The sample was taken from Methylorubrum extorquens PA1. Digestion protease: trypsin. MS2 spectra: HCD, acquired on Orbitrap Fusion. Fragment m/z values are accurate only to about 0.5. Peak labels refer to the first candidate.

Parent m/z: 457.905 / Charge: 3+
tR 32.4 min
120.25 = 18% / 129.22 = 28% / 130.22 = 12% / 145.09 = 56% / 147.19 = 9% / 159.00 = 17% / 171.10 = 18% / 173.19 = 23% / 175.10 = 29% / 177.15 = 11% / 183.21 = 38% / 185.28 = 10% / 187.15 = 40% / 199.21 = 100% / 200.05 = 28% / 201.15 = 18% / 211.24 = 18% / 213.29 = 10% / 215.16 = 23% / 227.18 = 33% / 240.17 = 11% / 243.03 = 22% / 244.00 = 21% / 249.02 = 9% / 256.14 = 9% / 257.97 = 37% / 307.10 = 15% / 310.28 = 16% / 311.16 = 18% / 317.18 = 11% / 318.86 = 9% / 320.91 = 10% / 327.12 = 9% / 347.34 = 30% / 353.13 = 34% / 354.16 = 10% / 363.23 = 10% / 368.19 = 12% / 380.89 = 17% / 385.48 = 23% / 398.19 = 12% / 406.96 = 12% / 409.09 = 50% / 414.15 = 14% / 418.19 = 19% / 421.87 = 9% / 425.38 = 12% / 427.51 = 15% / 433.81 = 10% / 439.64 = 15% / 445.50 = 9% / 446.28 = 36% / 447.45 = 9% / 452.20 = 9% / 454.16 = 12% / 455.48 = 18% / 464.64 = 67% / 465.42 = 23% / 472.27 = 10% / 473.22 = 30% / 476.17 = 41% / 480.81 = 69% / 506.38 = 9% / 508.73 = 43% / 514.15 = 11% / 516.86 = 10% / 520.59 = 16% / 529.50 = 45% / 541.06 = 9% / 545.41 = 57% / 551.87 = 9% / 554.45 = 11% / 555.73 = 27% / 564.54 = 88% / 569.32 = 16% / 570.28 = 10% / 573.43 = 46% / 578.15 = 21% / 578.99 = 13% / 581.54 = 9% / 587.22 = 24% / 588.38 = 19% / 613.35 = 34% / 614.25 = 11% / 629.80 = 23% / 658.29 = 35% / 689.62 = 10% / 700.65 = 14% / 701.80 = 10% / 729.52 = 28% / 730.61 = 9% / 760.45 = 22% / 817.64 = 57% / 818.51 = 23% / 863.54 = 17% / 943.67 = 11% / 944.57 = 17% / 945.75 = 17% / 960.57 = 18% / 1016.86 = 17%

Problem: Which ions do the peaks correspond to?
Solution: y1 at 175.10, y3 at 347.34, y4 at 476.17, y5 at 613.35, y6 at 760.45, y6++ at 380.89, y7 at 817.64, y7++ at 409.09, y8++ at 473.22, y9++ at 508.73, y10++ at 573.43, y11++ at 629.80, b2 at 227.18, a2 at 199.21, prec-H2O+++ at 452.20, imm F at 120.25, y5 M+1 at 614.25, y7 M+1 at 818.51

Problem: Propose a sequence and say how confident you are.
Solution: LLEAQGFHETAR, 99%